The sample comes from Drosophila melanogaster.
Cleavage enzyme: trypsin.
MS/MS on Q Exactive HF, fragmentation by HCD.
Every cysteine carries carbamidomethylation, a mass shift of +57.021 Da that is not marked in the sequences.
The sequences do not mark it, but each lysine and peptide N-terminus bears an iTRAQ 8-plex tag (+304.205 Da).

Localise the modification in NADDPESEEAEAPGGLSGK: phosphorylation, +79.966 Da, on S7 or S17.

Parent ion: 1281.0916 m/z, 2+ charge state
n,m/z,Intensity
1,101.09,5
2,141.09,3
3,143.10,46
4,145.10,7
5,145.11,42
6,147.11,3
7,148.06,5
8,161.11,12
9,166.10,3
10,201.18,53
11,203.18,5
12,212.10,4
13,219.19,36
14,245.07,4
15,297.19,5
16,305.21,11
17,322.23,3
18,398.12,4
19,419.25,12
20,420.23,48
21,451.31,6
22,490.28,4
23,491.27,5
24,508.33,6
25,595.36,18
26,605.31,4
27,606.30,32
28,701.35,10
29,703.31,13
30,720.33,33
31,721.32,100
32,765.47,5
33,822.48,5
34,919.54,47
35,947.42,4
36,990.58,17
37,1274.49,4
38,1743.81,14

S7 fits y3+ at 595.36, y7+ at 919.54 and y8+ at 990.58; the alternative, S17, fails to. The modified site is S7, giving NADDPES[+79.9663]EEAEAPGGLSGK.

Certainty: high, 99%
Peak annotations:
919.54	y7+
720.33	b4+
595.36	y3+
990.58	y8+
703.31	b4-NH3+
419.25	b1+
305.21	whole tag
451.31	y1+
508.33	y2+
765.47	y5+
822.48	y6+
605.31	b3+
490.28	b2+